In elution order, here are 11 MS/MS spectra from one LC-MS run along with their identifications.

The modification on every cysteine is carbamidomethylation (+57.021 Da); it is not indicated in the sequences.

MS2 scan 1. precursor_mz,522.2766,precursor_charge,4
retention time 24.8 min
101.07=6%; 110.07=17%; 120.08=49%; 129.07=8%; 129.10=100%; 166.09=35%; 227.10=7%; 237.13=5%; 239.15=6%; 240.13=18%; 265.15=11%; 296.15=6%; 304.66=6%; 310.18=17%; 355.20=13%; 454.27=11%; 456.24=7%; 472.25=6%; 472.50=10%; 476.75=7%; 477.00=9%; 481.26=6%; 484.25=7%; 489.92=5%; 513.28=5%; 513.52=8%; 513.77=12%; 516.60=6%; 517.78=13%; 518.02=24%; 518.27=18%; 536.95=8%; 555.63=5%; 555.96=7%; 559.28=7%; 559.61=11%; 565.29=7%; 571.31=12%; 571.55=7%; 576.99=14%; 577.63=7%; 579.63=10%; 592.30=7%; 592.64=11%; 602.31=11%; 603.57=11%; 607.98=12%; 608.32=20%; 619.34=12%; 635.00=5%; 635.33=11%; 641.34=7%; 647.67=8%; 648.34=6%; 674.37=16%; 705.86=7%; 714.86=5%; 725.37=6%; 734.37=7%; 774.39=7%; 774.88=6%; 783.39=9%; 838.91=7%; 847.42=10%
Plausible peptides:
  KQVHDTNMRAKGTPEKVF (0.90)
Mods: none | Mass error: -0.8 ppm | From protein: Synaptic vesicle glycoprotein 2B (SV2B, Q7L1I2) | Order not shown by the fragments: K1-D5, T6-G12, P14-E15
Peaks accounted for:
ion	m/z
b2-H2O++	120.08
y1+	166.09
parent-NH3++++	518.02
b5+	608.32
b2-NH3+	240.13
parent-NH3++++ isotope	518.27
immonium H	110.07
y5++	310.18
parent-H2O++++	517.78
internal-PEK	355.20
b16+++	607.98
y5+	619.34
y2+	265.15
internal-PEKV	454.27
y5-NH3+	602.31
b15++	847.42
internal-PE	227.10
b14-NH3++	774.39
b12+++	456.24
b13++	734.37
b15+++	565.29
b15-NH3++	838.91
b13-H2O++	725.37
immonium Q	101.07
b5-NH3++	296.15
b5++	304.66
b2-H2O+	239.15
b13+++	489.92
internal-VH	237.13

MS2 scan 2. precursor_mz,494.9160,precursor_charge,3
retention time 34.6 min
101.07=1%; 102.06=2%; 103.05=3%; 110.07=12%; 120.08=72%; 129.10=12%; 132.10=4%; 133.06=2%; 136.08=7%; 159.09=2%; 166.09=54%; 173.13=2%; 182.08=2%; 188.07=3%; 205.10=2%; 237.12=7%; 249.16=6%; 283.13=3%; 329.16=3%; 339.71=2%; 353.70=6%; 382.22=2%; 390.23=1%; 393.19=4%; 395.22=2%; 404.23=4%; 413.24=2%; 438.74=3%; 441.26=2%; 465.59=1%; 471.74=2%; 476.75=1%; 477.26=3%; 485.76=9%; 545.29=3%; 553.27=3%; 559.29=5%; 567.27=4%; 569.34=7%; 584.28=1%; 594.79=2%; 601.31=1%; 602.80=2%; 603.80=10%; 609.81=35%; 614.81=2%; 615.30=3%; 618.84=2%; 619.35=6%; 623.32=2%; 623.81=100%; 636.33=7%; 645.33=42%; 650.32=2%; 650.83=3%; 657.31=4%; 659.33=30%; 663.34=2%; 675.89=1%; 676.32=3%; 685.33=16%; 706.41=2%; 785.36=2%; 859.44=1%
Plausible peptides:
  IYTREGRPSGEAF (0.99)
Mods: none | Mass error: -0.1 ppm | Order not shown by the fragments: R4-E5, G6-R7, P8-G10
Peaks accounted for:
ion	m/z
b11++	623.81
immonium F	120.08
y1+	166.09
b5-H2O+	645.33
b12++	659.33
y12++	685.33
y11++	603.80
y2+	237.12
immonium Y	136.08
a2+	249.16
b10++	559.29
b11-NH3++	615.30
b7++	438.74
y12-H2O++	676.32
b12-H2O++ isotope	650.83
y10++	553.27
immonium E	102.06
b12-H2O++	650.32
y11-H2O++	594.79
b5+	663.34
b11-H2O++	614.81
b7-NH3+	859.44

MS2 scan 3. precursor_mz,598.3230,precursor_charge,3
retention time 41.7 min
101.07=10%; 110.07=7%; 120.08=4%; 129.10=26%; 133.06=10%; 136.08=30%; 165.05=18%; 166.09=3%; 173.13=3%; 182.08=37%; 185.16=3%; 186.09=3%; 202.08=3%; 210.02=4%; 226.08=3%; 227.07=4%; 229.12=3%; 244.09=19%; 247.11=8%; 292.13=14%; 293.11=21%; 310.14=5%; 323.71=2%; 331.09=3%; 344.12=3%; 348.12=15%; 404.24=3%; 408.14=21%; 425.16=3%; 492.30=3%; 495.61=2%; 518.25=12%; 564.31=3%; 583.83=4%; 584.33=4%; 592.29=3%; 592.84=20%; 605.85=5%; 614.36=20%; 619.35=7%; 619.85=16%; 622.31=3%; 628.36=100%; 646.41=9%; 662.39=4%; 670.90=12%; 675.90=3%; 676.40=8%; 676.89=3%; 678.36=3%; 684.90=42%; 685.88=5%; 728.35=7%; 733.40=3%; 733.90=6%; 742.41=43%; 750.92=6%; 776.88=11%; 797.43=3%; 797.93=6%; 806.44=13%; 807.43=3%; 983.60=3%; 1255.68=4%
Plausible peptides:
  KTGVKRAEISNAIDQY (0.90)
Mods: none | Mass error: -0.4 ppm | From protein: Bifunctional purine biosynthesis protein ATIC (ATIC, P31939) | Order not shown by the fragments: K1-I9, S10-N11
Peaks accounted for:
ion	m/z
b12++	628.36
b14++	742.41
b13++	684.90
y1+	182.08
immonium Y	136.08
y2-NH3+	293.11
y3-NH3+	408.14
b11++	592.84
internal-DQ	244.09
b12-NH3++	619.85
y2-H2O+	292.13
b15++	806.44
immonium Q	101.07
b12-H2O++	619.35
b15-NH3++	797.93
b14-NH3++	733.90
y2+	310.14
b11-NH3++	584.33
b11-H2O++	583.83
b14-H2O++	733.40
b15-H2O++	797.43
b9++	492.30
internal-NA	186.09
internal-SN	202.08
b13-H2O++	675.90
internal-ID	229.12
y3+	425.16
b9+	983.60

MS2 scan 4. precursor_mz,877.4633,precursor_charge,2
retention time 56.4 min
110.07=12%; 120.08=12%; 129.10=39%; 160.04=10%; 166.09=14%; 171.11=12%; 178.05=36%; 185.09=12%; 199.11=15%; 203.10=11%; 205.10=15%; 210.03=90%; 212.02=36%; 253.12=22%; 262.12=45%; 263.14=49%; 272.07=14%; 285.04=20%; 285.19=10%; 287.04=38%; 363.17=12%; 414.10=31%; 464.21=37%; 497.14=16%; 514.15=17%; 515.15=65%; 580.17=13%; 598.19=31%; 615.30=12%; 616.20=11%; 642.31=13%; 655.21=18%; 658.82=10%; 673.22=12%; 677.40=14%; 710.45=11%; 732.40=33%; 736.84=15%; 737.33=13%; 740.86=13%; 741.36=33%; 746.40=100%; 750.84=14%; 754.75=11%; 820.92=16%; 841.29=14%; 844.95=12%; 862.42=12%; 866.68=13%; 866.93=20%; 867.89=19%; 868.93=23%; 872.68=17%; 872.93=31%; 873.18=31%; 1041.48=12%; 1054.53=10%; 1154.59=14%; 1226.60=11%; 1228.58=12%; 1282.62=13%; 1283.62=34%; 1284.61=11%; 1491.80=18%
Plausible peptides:
  KGVIQAIQKSDEGHPF (0.90)
Mods: none | Mass error: -2.2 ppm | From protein: Reticulon-4 (RTN4, Q9NQC3) | Order not shown by the fragments: K1-V3, I4-Q5, A6-I7, Q8-H14
Peaks accounted for:
ion	m/z
b14++	746.40
y2+	263.14
b14+	1491.80
y1+	166.09
immonium F	120.08
y11+	1228.58
immonium H	110.07
b7+	710.45
b3+	285.19

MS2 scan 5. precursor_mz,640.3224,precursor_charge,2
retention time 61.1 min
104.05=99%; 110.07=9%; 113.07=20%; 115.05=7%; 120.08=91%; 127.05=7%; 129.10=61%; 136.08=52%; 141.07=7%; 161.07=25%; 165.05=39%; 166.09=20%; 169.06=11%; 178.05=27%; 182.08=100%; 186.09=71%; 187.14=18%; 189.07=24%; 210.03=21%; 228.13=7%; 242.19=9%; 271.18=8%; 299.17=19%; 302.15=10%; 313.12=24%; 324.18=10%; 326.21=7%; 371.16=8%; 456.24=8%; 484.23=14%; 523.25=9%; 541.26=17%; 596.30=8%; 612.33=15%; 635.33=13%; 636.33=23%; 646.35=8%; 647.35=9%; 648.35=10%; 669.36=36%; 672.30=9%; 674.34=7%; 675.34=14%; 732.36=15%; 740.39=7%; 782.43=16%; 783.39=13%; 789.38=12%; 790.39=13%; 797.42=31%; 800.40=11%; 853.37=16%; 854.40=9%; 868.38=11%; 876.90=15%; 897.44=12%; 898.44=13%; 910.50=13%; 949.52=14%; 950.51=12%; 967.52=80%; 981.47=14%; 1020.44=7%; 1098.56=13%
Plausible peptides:
  ANIKPSEGLGMY (0.99)
Mods: none | Mass error: +1.9 ppm | From protein: Connector enhancer of kinase suppressor of ras 2 (CNKSR2, Q8WXI2) | Order not shown by the fragments: A1-N2, P5-E7
Peaks accounted for:
ion	m/z
y1+	182.08
immonium M	104.05
b10+	967.52
b2+	186.09
immonium Y	136.08
b8+	797.42
internal-GM-CO	161.07
y2+	313.12
internal-GM	189.07
b3+	299.17
internal-PSEGLG	541.26
y8+	853.37
b10-H2O+	949.52
y9+	981.47
b9+	910.50
b11+	1098.56
b2-NH3+	169.06
internal-IK	242.19
a3+	271.18
internal-PSEG	371.16
internal-NI	228.13
b7+	740.39

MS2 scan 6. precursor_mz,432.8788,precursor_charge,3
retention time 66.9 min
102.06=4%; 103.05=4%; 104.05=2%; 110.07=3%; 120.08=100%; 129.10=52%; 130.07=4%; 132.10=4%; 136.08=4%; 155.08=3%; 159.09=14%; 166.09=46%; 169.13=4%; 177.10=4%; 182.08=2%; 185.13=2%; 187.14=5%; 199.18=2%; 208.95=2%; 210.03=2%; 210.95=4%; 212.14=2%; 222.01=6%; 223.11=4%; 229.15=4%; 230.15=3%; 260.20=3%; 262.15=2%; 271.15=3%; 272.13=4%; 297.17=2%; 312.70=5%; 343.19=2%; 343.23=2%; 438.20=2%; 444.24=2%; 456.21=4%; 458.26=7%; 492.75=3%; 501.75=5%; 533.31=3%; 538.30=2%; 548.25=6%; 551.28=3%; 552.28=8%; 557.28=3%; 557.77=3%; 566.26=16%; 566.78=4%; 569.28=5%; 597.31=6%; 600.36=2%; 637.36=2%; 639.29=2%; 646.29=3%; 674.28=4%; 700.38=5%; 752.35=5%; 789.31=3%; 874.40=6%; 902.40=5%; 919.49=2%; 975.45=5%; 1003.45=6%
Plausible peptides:
  KTLDSWRDEF (0.99)
Mods: none | Mass error: -0.0 ppm | From protein: Ras-related protein Rab-7a (RAB7A, P51149) | Order not shown by the fragments: K1-T2
Peaks accounted for:
ion	m/z
immonium F	120.08
y1+	166.09
y4+	566.26
immonium W	159.09
b4+	458.26
y4-H2O+	548.25
b8++	501.75
y5+	752.35
immonium E	102.06
internal-RD	272.13
b9-H2O++	557.28
b8-H2O++	492.75
b9-NH3++	557.77
b2+	230.15
b7++	444.24
b2-H2O+	212.14
internal-WR	343.19
b3+	343.23

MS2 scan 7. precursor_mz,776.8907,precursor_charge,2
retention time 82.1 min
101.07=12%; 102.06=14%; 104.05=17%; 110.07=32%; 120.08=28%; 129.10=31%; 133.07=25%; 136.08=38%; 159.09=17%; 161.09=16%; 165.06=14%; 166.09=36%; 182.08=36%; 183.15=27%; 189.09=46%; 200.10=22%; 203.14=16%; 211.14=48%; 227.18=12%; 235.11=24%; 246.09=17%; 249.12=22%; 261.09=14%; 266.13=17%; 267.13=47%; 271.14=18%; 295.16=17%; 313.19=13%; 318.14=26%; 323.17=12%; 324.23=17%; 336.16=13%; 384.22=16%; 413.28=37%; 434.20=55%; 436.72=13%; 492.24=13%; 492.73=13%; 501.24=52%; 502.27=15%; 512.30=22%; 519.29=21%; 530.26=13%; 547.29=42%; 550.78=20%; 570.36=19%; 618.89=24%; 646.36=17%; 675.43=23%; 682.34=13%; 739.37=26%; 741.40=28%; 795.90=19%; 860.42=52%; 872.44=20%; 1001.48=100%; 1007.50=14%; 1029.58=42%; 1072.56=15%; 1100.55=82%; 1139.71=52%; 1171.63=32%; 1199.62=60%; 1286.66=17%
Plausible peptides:
  NRIQTQMEVVSTF (0.99)
Mods: none | Mass error: -3.0 ppm | Order not shown by the fragments: N1-Q4, T5-Q6
Peaks accounted for:
ion	m/z
b8+	1001.48
b9+	1100.55
b10+	1199.62
b8++	501.24
y2+	267.13
y1+	166.09
a10+	1171.63
immonium F	120.08
b6+	741.40
b4+	512.30
y2-H2O+	249.12
b9++	550.78
b7+	872.44
immonium M	104.05
b11+	1286.66
a9+	1072.56
immonium E	102.06
b7++	436.72
y3-H2O+	336.16
b8-NH3++	492.73
b8-H2O++	492.24
immonium Q	101.07

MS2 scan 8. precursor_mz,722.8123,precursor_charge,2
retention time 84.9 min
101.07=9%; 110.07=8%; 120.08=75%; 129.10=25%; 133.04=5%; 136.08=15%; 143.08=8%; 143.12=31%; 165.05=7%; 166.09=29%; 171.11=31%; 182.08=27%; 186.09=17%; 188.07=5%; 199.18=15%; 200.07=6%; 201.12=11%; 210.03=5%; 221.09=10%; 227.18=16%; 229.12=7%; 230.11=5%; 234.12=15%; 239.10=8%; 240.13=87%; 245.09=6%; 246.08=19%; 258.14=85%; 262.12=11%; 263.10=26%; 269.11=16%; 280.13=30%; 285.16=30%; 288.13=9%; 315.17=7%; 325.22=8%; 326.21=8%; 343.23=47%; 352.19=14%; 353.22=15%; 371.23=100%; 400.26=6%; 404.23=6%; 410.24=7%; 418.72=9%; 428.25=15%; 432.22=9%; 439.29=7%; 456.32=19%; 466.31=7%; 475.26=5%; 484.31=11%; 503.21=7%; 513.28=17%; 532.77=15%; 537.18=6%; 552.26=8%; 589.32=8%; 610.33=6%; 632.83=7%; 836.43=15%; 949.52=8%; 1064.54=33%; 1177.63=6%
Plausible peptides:
  GINFCDSTQAANF (0.90)
Mods: only the fixed ones | Mass error: +0.8 ppm | From protein: AP-3 complex subunit beta-2 (AP3B2, Q13367) | Order not shown by the fragments: G1-I2, C5-A11
Peaks accounted for:
ion	m/z
immonium F	120.08
a2+	143.12
b2+	171.11
b3+	285.16
y2+	280.13
y1+	166.09
y2-NH3+	263.10
y2-H2O+	262.12
immonium Q	101.07
b4+	432.22
internal-NFCD	537.18
immonium C(cam)	133.04

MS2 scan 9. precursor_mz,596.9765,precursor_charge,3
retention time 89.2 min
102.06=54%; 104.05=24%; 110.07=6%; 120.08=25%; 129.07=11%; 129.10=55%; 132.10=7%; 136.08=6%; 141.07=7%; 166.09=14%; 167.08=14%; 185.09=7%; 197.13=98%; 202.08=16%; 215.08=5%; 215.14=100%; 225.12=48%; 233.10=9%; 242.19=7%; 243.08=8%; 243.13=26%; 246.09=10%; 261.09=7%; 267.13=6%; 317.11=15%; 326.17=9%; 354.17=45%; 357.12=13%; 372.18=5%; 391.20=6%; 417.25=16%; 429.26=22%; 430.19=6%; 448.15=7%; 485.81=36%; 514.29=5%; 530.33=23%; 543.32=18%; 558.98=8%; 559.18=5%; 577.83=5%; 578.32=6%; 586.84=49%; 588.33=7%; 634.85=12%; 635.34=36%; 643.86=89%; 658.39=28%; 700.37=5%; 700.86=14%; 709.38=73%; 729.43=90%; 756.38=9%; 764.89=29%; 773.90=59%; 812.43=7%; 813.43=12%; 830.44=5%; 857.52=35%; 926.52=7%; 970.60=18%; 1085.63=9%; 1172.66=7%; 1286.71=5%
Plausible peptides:
  ELEMNSDLKAQLREL (0.99)
Mods: none | Mass error: -0.6 ppm | From protein: Small ribosomal subunit protein eS7 (RPS7, P62081) | Order not shown by the fragments: none
Peaks accounted for:
ion	m/z
a2+	215.14
y6+	729.43
y11++	643.86
y12++	709.38
y13++	773.90
a1+	102.06
y10++	586.84
b2-H2O+	225.12
b3-H2O+	354.17
y11-NH3++	635.34
y8++	485.81
y7+	857.52
b13++	764.89
y5+	658.39
b2+	243.13
immonium M	104.05
y4+	530.33
y7++	429.26
y9++	543.32
y8+	970.60
y3+	417.25
internal-NS	202.08
internal-NSD	317.11
y12-NH3++	700.86
y11-H2O++	634.85
internal-MN	246.09
internal-EM-CO	233.10
y9+	1085.63
b13-NH3++	756.38
internal-EM-H2O	243.08
y10+	1172.66
internal-LK	242.19
internal-MNSD	448.15
internal-EM	261.09
y1+	132.10
internal-NSDL	430.19
y10-NH3++	578.32
y14++	830.44
b3+	372.18
y12-H2O++	700.37
y11+	1286.71
y10-H2O++	577.83

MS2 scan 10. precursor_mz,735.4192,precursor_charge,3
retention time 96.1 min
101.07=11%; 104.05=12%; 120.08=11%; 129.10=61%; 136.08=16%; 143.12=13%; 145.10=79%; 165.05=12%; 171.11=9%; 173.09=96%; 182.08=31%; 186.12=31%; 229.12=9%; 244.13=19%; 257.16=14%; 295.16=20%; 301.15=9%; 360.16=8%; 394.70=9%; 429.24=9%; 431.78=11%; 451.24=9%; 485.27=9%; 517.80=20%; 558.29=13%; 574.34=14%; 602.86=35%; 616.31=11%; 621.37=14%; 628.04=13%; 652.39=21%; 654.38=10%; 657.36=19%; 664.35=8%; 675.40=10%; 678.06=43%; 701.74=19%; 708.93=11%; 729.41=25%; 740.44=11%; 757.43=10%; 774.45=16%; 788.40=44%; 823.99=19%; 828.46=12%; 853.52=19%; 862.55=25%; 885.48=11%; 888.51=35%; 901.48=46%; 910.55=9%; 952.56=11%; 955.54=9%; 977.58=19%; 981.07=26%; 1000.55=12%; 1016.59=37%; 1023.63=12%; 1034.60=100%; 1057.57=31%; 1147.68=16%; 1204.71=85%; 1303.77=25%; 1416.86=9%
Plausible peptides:
  TAAGKEVMLVGIGDKIRGILY (0.99)
Mods: none | Mass error: -1.9 ppm | From protein: ATP synthase F(1) complex subunit gamma, mitochondrial (ATP5F1C, P36542) | Order not shown by the fragments: K15-I16, R17-I19
Peaks accounted for:
ion	m/z
y9+	1034.60
b2+	173.09
y11+	1204.71
a2+	145.10
b9+	901.48
b8+	788.40
y19+++	678.06
y19++	1016.59
y11++	602.86
y16++	888.51
y1+	182.08
b11+	1057.57
internal-GK	186.12
y18++	981.07
y7+	862.55
y12+	1303.77
y12++	652.39
y9++	517.80
y2+	295.16
y15++	823.99
y8+	977.58
b7+	657.36
b3+	244.13
y20+++	701.74
y14++	774.45
immonium Y	136.08
y10+	1147.68
internal-AGK	257.16
y5+	621.37
y10++	574.34
internal-GI-CO	143.12
b6+	558.29
b10+	1000.55
immonium M	104.05
y13++	708.93
y7++	431.78
y17++	952.56
y18+++	654.38
b9++	451.24
b4+	301.15
b5+	429.24
internal-EV	229.12
b8++	394.70
y13+	1416.86
internal-GI	171.11
b19++	955.54
internal-EVM	360.16

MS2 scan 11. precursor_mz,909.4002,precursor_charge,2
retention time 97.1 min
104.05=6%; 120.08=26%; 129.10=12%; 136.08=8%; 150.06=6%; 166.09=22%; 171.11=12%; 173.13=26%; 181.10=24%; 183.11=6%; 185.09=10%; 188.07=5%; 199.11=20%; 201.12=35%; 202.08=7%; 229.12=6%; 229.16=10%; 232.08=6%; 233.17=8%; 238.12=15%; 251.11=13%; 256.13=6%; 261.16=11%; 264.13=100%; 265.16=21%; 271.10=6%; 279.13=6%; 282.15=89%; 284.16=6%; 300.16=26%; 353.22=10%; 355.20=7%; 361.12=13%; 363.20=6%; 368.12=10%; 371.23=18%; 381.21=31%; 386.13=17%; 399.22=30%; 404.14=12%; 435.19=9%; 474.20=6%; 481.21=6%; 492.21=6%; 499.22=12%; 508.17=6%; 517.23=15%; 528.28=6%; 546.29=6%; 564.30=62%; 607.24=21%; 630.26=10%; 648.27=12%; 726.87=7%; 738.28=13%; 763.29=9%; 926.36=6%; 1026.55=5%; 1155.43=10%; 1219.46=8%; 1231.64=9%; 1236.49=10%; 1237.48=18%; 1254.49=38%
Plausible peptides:
  GGSSDLMDYDNVPTTVF (0.99)
Mods: none | Mass error: +1.8 ppm | From protein: Thioredoxin reductase 2, mitochondrial (TXNRD2, Q9NNW7) | Order not shown by the fragments: G1-S3, S4-D5, D10-N11, P13-V16
Peaks accounted for:
ion	m/z
internal-PTT-H2O	282.15
y5+	564.30
b12+	1254.49
internal-VPTT	399.22
internal-PTT	300.16
immonium F	120.08
y1+	166.09
b12-NH3+	1237.48
b5-H2O+	386.13
b6+	517.23
b5+	404.14
b6-H2O+	499.22
b7+	648.27
b12-H2O+	1236.49
b11+	1155.43
b7-H2O+	630.26
b8+	763.29
immonium Y	136.08
b3+	202.08
internal-YDNV	492.21
y5-H2O+	546.29
internal-DYDN	508.17
immonium M	104.05
b4-H2O+	271.10
b9+	926.36

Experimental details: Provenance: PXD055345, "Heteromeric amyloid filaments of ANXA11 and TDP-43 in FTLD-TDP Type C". Sample origin: Homo sapiens. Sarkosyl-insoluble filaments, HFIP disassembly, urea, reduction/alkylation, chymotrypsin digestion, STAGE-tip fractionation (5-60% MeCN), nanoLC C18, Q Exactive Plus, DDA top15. Experimental condition: material: prefrontal cortex, sarkosyl-insoluble filament extract; clinical group: FTLD-TDP type C; extract: sarkosyl-insoluble, chymotrypsin digest; fraction: 3. Protein digestion was performed with chymotrypsin. Data were collected with HCD fragmentation on Q Exactive Plus.